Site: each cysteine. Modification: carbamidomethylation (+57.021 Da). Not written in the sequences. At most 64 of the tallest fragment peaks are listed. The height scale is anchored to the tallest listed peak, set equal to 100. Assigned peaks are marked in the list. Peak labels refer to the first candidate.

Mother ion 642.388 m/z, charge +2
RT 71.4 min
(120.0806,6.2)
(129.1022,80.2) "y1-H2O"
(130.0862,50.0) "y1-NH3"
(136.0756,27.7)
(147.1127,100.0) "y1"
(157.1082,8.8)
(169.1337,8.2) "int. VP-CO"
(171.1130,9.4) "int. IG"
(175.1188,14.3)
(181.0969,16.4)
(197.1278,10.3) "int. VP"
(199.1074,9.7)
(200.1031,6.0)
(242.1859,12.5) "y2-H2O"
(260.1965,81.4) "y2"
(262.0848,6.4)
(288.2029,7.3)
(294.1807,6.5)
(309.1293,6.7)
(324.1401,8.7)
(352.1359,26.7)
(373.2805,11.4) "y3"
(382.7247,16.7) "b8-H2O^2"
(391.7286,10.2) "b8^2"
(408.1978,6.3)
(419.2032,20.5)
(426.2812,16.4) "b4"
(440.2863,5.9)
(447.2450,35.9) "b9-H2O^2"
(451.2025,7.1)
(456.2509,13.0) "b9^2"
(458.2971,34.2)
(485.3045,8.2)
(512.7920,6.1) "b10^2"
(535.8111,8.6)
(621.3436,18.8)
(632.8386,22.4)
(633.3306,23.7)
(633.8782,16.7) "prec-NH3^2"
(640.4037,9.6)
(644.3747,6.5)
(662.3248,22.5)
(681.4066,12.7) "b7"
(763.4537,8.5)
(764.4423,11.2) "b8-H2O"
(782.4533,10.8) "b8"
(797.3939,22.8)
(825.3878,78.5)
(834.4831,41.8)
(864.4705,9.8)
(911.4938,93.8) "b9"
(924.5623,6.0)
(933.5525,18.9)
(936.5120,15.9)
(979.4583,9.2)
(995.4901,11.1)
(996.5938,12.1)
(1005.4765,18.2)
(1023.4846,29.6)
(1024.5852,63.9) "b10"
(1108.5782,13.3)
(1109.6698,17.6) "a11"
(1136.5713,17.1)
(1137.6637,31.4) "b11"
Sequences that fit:
* RIGVPSATEIIK, probability 99%
Mods: none; Monoisotopic mass: 1282.7609 Da; Backbone bonds with an ion: 6 of 11; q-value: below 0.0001; Protein: Nucleolar RNA helicase 2 (DDX21, Q9NR30); Position in protein: 562-573; Taxon: Homo sapiens
Probably co-isolated: RFDVSGYPTLK/2 at m/z 641.84, with b3 419.20, y4 458.30, b6 662.32, b7 825.39, b9 1023.48, b10 1136.57

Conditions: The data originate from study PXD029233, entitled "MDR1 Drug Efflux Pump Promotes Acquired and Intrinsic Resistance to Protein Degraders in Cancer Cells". The sample was prepared from Homo sapiens. The sample: strain: SUM159; material: cancer cells; resistance: MZ1-resistant; extract: total proteome. The protease used was trypsin. Fragmentation was done with HCD.